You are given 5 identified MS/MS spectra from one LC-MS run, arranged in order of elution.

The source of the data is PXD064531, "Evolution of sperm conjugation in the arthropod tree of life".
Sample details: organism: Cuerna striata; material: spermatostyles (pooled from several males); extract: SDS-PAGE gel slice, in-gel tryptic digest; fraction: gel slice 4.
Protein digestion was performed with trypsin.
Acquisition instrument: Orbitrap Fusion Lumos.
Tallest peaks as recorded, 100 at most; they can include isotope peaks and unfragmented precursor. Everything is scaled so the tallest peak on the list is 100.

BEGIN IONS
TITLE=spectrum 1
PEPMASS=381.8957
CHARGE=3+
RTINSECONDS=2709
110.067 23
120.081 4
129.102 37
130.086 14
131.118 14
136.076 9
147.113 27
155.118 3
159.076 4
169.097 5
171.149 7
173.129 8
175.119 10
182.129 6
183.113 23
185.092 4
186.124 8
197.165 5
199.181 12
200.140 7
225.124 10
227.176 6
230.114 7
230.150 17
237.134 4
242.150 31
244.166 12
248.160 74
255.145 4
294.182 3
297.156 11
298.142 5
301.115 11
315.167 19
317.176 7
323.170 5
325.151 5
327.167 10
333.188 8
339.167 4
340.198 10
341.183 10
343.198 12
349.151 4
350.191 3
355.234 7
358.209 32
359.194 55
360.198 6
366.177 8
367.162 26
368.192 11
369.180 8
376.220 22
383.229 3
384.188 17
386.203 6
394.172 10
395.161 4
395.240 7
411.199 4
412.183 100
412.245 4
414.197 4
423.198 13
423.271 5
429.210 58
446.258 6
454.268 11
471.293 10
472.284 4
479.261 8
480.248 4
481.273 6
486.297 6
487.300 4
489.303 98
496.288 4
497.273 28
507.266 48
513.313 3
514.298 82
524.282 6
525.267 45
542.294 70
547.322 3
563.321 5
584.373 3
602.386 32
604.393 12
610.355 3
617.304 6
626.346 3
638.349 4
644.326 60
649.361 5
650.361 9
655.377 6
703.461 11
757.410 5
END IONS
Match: KGENILLQTK (99%)
PTMs: none; Chemical formula: C50H90N14O16; Error: -0.6 ppm; Share of listed intensity explained: 61%; Bonds covered: 8 of 9; Order not fixed by the main ion series: K1-G2
Fragment matches:
129.102	y1-H2O
130.086	y1-NH3
147.113	y1
169.097	b2-NH3
186.124	b2
199.181	internal IL-CO
227.176	internal IL
230.114	internal QT
230.150	y2-H2O
242.150	internal LQ
248.160	y2
297.156	b3-H2O
298.142	b3-NH3
301.115	internal GEN
315.167	b3
343.198	internal LQT
355.234	internal LLQ
358.209	y3-H2O
359.194	y3-NH3
360.198	y3-NH3+i
376.220	y3
411.199	b4-H2O
412.183	b4-NH3
414.197	internal GENI
429.210	b4
471.293	y4-H2O
489.303	y4
514.298	a5
524.282	b5-H2O
525.267	b5-NH3
542.294	b5
584.373	y5-H2O
602.386	y5
638.349	b6-NH3
655.377	b6

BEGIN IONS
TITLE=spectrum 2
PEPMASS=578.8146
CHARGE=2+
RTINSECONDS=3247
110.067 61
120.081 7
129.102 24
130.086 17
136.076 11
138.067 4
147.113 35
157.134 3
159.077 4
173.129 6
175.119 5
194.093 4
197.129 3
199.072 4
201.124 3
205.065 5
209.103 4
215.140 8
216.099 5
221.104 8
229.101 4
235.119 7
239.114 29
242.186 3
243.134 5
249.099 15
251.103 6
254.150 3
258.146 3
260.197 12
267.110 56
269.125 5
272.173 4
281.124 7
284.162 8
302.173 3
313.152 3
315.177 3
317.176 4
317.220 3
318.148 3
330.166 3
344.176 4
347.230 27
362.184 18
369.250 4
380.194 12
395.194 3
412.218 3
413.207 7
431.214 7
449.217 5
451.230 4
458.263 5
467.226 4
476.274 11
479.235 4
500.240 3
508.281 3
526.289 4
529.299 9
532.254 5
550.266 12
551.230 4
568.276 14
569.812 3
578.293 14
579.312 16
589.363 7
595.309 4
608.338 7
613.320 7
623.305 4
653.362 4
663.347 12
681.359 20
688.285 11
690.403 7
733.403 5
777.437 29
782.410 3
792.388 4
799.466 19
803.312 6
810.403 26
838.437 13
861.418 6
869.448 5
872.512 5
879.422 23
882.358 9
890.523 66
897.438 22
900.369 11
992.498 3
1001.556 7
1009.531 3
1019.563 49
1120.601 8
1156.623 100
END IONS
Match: HELSTLESLK (99%)
PTMs: none; Chemical formula: C50H85N13O18; Error: +0.9 ppm; Share of listed intensity explained: 66%; Bonds covered: 9 of 9; Order not fixed by the main ion series: none
Fragment matches:
129.102	y1-H2O
130.086	y1-NH3
147.113	y1
173.129	internal LS-CO
197.129	internal TL-H2O
201.124	internal LS
215.140	internal TL
239.114	a2
242.186	y2-H2O
243.134	internal EL
249.099	b2-H2O
260.197	y2
267.110	b2
284.162	internal LST-H2O
302.173	internal LST
330.166	internal ELS
347.230	y3
362.184	b3-H2O
380.194	b3
431.214	internal ELST
449.217	b8(2+)
458.263	y4-H2O
467.226	b4
476.274	y4
550.266	b5-H2O
568.276	b5
569.812	precursor-H2O(2+)
589.363	y5
653.362	a6
663.347	b6-H2O
681.359	b6
690.403	y6
777.437	y7
782.410	a7
792.388	b7-H2O
810.403	b7
872.512	y8-H2O
879.422	b8-H2O
890.523	y8
897.438	b8
992.498	b9-H2O
1001.556	y9-H2O
1019.563	y9
1156.623	precursor

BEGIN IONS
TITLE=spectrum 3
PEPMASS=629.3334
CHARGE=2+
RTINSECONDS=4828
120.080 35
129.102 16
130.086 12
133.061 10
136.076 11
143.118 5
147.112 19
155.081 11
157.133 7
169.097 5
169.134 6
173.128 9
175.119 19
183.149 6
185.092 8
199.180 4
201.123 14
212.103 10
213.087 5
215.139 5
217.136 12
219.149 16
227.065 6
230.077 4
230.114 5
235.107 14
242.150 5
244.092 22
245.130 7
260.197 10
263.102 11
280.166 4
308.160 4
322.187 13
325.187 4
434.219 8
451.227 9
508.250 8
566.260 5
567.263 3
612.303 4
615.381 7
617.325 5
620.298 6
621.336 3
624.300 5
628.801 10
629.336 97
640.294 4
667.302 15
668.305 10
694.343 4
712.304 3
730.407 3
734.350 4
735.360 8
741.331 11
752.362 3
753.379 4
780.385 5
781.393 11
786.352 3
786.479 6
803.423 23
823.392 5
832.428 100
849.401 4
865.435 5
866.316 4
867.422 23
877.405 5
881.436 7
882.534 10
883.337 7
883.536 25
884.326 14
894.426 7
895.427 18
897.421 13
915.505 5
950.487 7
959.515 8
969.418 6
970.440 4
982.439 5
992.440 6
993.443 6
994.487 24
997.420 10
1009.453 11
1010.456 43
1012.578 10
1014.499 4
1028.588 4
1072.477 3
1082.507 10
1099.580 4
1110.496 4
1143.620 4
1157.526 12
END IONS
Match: ASGPLPNIGEFR (99%)
PTMs: none; Chemical formula: C56H88N16O17; Error: +0.7 ppm; Share of listed intensity explained: 18%; Bonds covered: 7 of 11; Order not fixed by the main ion series: A1-S2, G3-L5, P6-N7
Fragment matches:
120.080	immonium F
175.119	y1
322.187	y2
325.187	internal LPN
451.227	y3
508.250	y4
620.298	b7-NH3
621.336	y5
832.428	y7
1099.580	y10

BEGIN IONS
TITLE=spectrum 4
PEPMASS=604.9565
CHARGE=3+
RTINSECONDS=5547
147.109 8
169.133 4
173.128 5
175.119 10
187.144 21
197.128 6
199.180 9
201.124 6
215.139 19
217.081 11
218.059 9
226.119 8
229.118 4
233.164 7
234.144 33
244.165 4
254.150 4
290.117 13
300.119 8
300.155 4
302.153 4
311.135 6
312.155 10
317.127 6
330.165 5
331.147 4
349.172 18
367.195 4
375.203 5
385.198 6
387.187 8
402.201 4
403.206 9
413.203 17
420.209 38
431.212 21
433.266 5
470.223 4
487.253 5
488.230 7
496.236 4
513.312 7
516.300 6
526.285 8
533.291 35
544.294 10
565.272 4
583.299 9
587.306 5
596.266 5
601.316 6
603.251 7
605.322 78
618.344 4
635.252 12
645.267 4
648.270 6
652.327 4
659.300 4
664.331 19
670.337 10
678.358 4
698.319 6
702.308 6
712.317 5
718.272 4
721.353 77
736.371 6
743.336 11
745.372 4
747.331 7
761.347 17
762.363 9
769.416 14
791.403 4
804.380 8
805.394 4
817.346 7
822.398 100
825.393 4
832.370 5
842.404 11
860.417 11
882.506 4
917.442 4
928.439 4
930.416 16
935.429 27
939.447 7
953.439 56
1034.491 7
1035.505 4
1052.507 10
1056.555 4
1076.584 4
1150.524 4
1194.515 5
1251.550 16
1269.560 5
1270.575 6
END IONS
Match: ITDTIGC(+57.02)VMTGMIADSK (99%)
PTMs: carbamidomethylation on C7; Chemical formula: C74H129N19O27S3; Error: +0.5 ppm; Share of listed intensity explained: 60%; Bonds covered: 14 of 16; Order not fixed by the main ion series: I1-T2, S16-K17
Fragment matches:
187.144	a2
197.128	b2-H2O
215.139	b2
217.081	internal TD
218.059	internal GC(+57.02)
234.144	y2
290.117	internal MTG
300.155	internal IAD
302.153	internal GMI
312.155	b3-H2O
317.127	internal GC(+57.02)V
330.165	b3
349.172	y3
387.187	internal DTIG
402.201	y4-H2O
413.203	b4-H2O
420.209	y4
431.212	b4
516.300	a5
526.285	b5-H2O
533.291	y5
544.294	b5
601.316	b6
664.331	y6
721.353	y7
743.336	b7-H2O
761.347	b7
822.398	y8
842.404	b8-H2O
860.417	b8
935.429	y9-H2O
953.439	y9
1034.491	y10-H2O
1052.507	y10
1251.550	y12-H2O
1269.560	y12

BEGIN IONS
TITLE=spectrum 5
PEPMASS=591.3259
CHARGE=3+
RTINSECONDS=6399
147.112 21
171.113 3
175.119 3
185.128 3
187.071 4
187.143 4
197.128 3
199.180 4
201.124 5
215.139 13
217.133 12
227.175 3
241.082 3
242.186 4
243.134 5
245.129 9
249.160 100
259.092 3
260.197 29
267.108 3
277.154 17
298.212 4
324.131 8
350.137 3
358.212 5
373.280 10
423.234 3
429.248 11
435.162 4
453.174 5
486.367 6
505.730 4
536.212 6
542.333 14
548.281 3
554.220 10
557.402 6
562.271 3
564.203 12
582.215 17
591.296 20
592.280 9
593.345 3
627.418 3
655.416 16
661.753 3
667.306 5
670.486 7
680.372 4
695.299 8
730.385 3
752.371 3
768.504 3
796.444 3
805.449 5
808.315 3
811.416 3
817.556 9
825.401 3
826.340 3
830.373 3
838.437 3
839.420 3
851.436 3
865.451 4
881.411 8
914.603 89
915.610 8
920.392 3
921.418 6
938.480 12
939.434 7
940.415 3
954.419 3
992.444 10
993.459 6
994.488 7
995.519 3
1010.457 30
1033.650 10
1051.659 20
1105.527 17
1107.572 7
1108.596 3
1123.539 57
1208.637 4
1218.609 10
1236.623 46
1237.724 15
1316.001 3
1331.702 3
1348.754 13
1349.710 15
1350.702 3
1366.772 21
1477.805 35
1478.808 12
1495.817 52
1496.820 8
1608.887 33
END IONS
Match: YLEEGEHPFLALLLK (99%)
PTMs: none; Chemical formula: C85H130N18O23; Error: +0.1 ppm; Share of listed intensity explained: 59%; Bonds covered: 13 of 14; Order not fixed by the main ion series: G5-E6
Fragment matches:
147.112	y1
185.128	internal LA
187.071	internal EG
187.143	y3(2+)
199.180	internal LL-CO
215.139	internal LE-CO
217.133	internal PF-CO
227.175	internal LL
241.082	internal EE-H2O
242.186	y2-H2O
243.134	internal LE
245.129	internal PF
249.160	a2
259.092	internal EE
260.197	y2
267.108	internal EH
277.154	b2
298.212	internal LAL
324.131	internal GEH
358.212	internal PFL
373.280	y3
429.248	internal PFLA
453.174	internal EGEH
486.367	y4
542.333	internal PFLAL
557.402	y5
655.416	internal PFLALL
670.486	y6
796.444	y14-NH3(2+)
817.556	y7
914.603	y8
915.610	y8+i
1051.659	y9
1237.724	y11
1348.754	y12-H2O
1366.772	y12
1477.805	y13-H2O
1478.808	y13-H2O+i
1495.817	y13
1496.820	y13+i
1608.887	y14